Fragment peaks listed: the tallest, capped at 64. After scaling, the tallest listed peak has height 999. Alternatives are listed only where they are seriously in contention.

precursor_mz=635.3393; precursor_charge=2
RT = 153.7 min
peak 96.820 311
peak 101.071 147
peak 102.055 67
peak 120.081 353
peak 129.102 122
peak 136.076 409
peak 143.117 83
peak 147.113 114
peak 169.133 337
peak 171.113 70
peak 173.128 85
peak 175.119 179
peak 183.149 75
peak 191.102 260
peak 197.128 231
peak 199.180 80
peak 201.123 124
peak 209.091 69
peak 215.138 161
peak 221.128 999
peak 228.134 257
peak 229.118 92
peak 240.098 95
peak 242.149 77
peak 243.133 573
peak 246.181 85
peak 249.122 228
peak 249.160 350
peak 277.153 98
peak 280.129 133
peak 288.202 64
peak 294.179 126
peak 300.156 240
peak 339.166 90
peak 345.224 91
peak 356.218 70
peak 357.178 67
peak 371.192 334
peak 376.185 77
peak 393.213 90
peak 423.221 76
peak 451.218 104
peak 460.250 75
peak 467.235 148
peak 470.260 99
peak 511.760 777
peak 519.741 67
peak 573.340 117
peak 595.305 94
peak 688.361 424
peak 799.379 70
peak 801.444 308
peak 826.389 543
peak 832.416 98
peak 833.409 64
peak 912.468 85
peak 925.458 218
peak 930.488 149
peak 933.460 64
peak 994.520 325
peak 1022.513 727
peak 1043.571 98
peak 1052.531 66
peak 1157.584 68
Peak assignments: a1 (102.055), y1 (175.119), b2-H2O (209.091), y3 (345.224), b4-H2O (451.218), y4 (460.250), y5 (573.340), y6 (688.361), y7 (801.444), y8-H2O (912.468), b8 (925.458), y8 (930.488), y9 (1043.571)
Best match: EPLEIDLDVAR
Chance of being right: 99%
Modifications: none
Calculated mass: 1268.6612 Da
Precursor mass error: +2.2 ppm
Observed mass: 1268.664 Da

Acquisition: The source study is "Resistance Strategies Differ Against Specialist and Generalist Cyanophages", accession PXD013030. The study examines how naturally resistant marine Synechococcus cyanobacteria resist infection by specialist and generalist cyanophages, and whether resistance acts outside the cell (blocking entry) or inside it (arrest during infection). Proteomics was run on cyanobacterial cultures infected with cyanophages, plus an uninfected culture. Conditions of this sample: organism: Synechococcus; treatment: cyanophage infection. The peptides come from proteins digested with trypsin. MS2 spectra: HCD, acquired on Q Exactive.